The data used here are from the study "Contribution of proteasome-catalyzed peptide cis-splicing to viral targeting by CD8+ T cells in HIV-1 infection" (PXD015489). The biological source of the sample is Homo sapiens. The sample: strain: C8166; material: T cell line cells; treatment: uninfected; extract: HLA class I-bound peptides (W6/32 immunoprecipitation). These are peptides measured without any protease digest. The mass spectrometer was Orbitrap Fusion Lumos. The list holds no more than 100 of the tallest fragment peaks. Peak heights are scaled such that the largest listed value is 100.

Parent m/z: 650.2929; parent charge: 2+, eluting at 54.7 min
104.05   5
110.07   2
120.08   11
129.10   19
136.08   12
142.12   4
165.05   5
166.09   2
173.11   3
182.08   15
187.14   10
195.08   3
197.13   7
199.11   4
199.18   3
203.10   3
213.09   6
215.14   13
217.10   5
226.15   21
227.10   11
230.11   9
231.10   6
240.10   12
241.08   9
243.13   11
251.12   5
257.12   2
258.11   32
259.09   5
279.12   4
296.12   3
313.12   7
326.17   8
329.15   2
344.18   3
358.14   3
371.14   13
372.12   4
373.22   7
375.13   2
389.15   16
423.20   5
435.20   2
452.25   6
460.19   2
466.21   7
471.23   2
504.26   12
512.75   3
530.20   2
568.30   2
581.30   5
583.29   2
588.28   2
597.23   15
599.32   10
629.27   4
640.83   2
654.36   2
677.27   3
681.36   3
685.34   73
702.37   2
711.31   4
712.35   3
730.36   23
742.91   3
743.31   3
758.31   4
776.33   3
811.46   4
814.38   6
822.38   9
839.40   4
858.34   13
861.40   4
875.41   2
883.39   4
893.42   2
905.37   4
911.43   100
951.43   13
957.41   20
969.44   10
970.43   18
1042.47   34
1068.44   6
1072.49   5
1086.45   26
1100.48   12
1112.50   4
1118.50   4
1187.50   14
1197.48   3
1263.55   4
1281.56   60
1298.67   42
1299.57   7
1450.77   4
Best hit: QEMPEPKFMY (0.99)
Formula: C59H86N12O17S2 | Precursor error: +2.9 ppm | Explained intensity: 56% | Cleavages seen: 8 of 9 | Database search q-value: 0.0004 | Source protein: Protein FAN (NSMAF, Q92636) | Position in protein: 379-388 | Neutral mass: 1298.571 Da | Order not shown by the fragments: Q1-E2
Fragment matches: {"182.08": "y1", "313.12": "y2", "460.19": "y3", "588.28": "y4", "685.34": "y5", "814.38": "y6", "911.43": "y7", "1042.47": "y8", "258.11": "b2", "389.15": "b3", "1118.50": "b9", "893.42": "y7-H2O", "240.10": "b2-H2O", "241.08": "b2-NH3", "371.14": "b3-H2O", "372.12": "b3-NH3", "597.23": "b5-H2O", "822.38": "b7-H2O", "969.44": "b8-H2O", "970.43": "b8-NH3", "1100.48": "b9-H2O", "230.11": "a2", "1299.57": "parent", "199.11": "internal PE-CO", "226.15": "internal PK", "227.10": "internal PE", "251.12": "internal FM-CO", "279.12": "internal FM", "358.14": "internal EMP", "373.22": "internal PKF", "452.25": "internal PEPK", "504.26": "internal PKFM", "599.32": "internal PEPKF", "730.36": "internal PEPKFM", "104.05": "imm M", "120.08": "imm F", "136.08": "imm Y"}
Likely also present: LTEVDNYHFY, 2+, precursor 650.80. Ions: b2 215.14, y2 329.15, b3 344.18, y3 466.21, y4 629.27, y5 743.31, y6 858.34, y7 957.41, y8 1086.45, y9 1187.50